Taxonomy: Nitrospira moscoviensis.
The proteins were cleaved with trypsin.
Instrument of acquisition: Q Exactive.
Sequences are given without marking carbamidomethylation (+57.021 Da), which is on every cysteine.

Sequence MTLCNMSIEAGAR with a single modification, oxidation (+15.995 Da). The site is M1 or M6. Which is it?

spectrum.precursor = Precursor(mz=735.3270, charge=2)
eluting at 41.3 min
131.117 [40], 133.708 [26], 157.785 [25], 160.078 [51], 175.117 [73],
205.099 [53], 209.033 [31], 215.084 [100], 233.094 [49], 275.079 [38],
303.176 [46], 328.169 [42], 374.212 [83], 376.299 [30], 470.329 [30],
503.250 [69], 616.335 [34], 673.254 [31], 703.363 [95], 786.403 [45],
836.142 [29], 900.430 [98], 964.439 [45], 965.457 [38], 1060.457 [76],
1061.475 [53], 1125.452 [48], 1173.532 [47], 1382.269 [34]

The modification resides on M6; written in full, MTLCNM[Oxidation]SIEAGAR. Putting the modification on M6 matches b2 at 233.094 and y9 at 964.439; putting it on M1 does not.

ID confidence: very high
Peaks accounted for:
175.117,y1
303.176,y3
374.212,y4
503.250,y5
616.335,y6
703.363,y7
964.439,y9
233.094,b2
786.403,y8-CH4SO
215.084,b2-H2O
328.169,b3-H2O
205.099,a2
275.079,int. CN